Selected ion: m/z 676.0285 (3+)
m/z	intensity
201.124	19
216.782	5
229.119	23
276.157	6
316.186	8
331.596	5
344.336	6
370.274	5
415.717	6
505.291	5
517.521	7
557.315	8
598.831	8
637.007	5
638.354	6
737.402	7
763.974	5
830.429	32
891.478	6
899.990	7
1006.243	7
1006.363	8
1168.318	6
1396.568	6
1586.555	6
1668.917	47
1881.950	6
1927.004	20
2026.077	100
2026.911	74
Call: VEEPVKKEEKPVQTEEK
ID confidence: 90%
Mods: none
Chemical formula: C88H148N22O32
Precursor mass error: +0.3 ppm
Intensity explained: 58%
Bonds covered: 5 of 16
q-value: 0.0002
Source protein: Eukaryotic peptide chain release factor GTP-binding subunit (SUP35, P05453)
Protein positions: 189-205
Organism: Saccharomyces cerevisiae
Measured neutral mass: 2025.064 Da
Residues the ladder does not order: P4-K10, P11-E15, E16-K17
Peak annotations: 276.16 = y2+, 830.43 = y7+, 415.72 = y7++, 1668.92 = y14+, 1927.00 = y16+, 229.12 = b2+, 598.83 = b10++, 638.35 = b11-H2O++, 201.12 = a2+, 2026.08 = precursor+

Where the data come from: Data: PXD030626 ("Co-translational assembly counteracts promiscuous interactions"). Taxon: Saccharomyces cerevisiae. The digest was prepared with trypsin. Recorded on Orbitrap Fusion Lumos. Fragment m/z values are singly charged equivalents where a charge could be assigned, and as recorded otherwise.